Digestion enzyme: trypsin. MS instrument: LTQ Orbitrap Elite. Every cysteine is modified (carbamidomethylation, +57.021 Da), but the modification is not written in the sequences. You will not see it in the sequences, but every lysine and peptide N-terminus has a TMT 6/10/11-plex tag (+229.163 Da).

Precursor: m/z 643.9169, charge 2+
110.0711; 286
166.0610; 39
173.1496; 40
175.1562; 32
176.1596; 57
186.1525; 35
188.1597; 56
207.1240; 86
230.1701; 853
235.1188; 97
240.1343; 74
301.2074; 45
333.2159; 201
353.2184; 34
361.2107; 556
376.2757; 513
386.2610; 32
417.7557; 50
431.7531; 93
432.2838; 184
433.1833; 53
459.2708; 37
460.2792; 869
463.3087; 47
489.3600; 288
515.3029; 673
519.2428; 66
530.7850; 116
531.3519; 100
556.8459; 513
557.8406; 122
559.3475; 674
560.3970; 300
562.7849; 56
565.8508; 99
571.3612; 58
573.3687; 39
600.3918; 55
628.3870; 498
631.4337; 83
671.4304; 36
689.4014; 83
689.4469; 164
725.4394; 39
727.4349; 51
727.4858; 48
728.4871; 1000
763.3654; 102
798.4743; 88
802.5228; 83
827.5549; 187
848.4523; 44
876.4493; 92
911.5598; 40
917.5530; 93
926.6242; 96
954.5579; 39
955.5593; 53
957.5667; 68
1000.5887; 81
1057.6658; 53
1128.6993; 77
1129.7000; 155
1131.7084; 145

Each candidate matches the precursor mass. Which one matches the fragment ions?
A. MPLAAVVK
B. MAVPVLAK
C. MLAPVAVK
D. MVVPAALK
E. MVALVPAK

Select D (MVVPAALK). Match counts for b and y ions: 4 for A, 6 for B, 4 for C, 13 for D and 6 for E.

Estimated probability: 0.99
What each peak is:
376.2757,y1 +K
489.3600,y2 +L
560.3970,y3 +A
631.4337,y4 +A
728.4871,y5 +P
827.5549,y6 +V
926.6242,y7 +V
361.2107,b1 +M
460.2792,b2 +V
559.3475,b3 +V
727.4349,b5 +PA
798.4743,b6 +A
911.5598,b7 +L
333.2159,a1
432.2838,a2
531.3519,a3
240.1343,internal PAA
353.2184,internal PAAL
230.1701,cleaved tag